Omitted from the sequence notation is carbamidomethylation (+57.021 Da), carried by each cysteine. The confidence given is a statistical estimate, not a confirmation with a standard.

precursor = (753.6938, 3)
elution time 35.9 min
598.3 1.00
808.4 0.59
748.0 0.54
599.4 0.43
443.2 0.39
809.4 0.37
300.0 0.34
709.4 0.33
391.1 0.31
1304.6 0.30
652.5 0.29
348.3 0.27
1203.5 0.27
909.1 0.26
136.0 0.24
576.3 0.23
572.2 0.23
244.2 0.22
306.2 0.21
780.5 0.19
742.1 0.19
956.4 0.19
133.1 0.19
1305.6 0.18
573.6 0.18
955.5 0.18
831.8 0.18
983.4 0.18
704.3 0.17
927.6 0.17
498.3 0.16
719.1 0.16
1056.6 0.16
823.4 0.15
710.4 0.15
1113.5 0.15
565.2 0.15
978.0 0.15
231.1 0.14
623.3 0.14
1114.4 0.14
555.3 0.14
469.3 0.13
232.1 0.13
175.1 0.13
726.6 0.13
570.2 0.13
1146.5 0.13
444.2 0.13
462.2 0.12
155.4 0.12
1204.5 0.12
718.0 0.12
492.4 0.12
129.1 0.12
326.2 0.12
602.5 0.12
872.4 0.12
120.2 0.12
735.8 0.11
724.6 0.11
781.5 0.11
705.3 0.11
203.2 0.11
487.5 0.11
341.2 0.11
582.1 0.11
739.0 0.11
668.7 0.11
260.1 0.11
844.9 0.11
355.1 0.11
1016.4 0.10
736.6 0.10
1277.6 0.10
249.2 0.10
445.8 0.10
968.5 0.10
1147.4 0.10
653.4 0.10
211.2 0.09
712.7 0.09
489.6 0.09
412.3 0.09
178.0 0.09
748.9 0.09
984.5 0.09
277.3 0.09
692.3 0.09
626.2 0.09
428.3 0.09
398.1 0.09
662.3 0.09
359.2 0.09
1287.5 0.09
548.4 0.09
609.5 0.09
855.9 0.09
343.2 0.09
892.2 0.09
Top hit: RGIAAEPLFTGYCNHEHRM
Confidence: 0.99
PTMs: only the fixed ones | Molecular formula: C97H147N31O28S2 | Explained intensity: 49% | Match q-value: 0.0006 | Source protein: Beta-hexosaminidase subunit beta (HEXB, Q29548) | Order not shown by the fragments: R1-A5, R18-M19
Ion assignments:
- 598.3: b6
- 808.4: b8
- 748.0: precursor-H2O^3
- 599.4: b6 13C
- 443.2: y3
- 809.4: b8 13C
- 300.0: b6^2
- 709.4: y5
- 1304.6: y10
- 348.3: b7^2
- 1203.5: y9
- 909.1: b16^2
- 136.0: immonium Y
- 572.2: y4
- 306.2: y2
- 1305.6: y10 13C
- 955.5: b9
- 983.4: y7
- 719.1: b13^2
- 1056.6: b10
- 823.4: y6
- 710.4: y5 13C
- 1113.5: b11
- 469.3: b5
- 726.6: y11^2
- 1146.5: y8
- 444.2: y3 13C
- 1204.5: y9 13C
- 129.1: a1
- 602.5: y9^2
- 120.2: immonium F
- 1147.4: y8 13C
- 984.5: y7 13C

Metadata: The specimen is from Sus scrofa domesticus. The sample: strain: Duroc; material: seminal plasma extracellular vesicles; method: nano-LC C18, Orbitrap Fusion Lumos, positive mode, data-dependent acquisition. Proteolysis: trypsin. Fragmentation technique: HCD. The fragment scans are low resolution (about ±0.5 m/z).